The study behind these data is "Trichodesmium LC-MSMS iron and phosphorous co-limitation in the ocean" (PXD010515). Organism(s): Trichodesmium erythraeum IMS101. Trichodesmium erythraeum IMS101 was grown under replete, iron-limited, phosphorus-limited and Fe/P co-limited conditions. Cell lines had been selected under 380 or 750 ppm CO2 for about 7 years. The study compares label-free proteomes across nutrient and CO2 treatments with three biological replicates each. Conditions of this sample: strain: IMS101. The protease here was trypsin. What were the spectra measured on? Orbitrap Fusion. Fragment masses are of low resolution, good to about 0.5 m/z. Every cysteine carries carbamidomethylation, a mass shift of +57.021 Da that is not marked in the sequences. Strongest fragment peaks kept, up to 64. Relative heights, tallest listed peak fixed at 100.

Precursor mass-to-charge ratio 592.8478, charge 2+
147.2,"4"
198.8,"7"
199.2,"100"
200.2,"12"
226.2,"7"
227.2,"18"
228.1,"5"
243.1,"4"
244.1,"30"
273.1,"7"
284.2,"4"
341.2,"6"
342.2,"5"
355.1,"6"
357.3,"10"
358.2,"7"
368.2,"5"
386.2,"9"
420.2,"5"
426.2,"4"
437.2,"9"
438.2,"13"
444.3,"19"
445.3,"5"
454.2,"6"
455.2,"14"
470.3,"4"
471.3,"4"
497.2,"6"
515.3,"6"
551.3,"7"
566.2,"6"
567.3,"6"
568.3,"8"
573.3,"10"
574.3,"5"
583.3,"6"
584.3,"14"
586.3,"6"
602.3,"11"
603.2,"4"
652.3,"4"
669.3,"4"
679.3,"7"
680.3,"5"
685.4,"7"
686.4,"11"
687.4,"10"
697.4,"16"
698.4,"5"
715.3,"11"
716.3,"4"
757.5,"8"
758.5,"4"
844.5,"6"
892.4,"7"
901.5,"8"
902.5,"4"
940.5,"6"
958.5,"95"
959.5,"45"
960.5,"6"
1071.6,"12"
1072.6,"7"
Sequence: IIGGSALESLPK
Posterior probability: 0.99
Chemical formula: C53H93N13O17; Calculated monoisotopic mass: 1183.6812 Da; Backbone bonds with an ion: 11 of 11; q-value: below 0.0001; Taxon: Trichodesmium erythraeum; Observed mass: 1183.681 Da; Order not fixed by the main ion series: none
Peak annotations: 147.2: y1 | 244.1: y2 | 357.3: y3 | 444.3: y4 | 573.3: y5 | 686.4: y6 | 757.5: y7 | 844.5: y8 | 901.5: y9 | 958.5: y10 | 1071.6: y11 | 227.2: b2 | 284.2: b3 | 341.2: b4 | 226.2: y2-H2O | 426.2: y4-H2O | 669.3: y6-NH3 | 940.5: y10-H2O | 199.2: a2 | 445.3: y4 isotope | 758.5: y7 isotope | 902.5: y9 isotope | 959.5: y10 isotope | 1072.6: y11 isotope